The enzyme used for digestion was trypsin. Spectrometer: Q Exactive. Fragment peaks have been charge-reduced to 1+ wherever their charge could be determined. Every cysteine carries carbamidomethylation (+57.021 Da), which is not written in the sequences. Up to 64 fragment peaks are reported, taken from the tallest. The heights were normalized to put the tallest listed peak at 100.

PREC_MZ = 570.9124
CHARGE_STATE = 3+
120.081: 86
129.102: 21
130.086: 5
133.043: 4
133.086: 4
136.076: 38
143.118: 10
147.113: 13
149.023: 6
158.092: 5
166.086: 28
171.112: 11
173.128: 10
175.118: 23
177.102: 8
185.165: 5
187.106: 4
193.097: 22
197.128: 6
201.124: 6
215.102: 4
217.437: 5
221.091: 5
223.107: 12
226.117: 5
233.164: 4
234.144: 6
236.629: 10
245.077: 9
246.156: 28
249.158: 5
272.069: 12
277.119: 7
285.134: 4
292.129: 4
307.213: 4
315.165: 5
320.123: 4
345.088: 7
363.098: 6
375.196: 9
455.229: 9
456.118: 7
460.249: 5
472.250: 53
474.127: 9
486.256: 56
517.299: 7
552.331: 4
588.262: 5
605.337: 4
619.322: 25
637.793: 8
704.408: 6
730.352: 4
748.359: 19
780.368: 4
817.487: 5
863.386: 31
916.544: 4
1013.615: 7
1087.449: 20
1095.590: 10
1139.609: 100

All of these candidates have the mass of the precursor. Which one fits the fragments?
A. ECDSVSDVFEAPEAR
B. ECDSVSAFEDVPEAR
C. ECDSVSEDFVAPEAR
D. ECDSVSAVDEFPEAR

D - ECDSVSAVDEFPEAR. Matched b and y ions stand at 5 for A, 5 for B, 5 for C and 8 for D.

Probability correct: 0.99
Matched peaks: imm F at 120.081, imm C(cam) at 133.043, y1-NH3 at 158.092, y1 at 175.118, y4++ at 236.629, y2 at 246.156, b2-H2O at 272.069, internal CDS-H2O at 345.088, internal CDS at 363.098, y3 at 375.196, y4 at 472.250, b4-H2O at 474.127, y5 at 619.322, y6-H2O at 730.352, y6 at 748.359, y7 at 863.386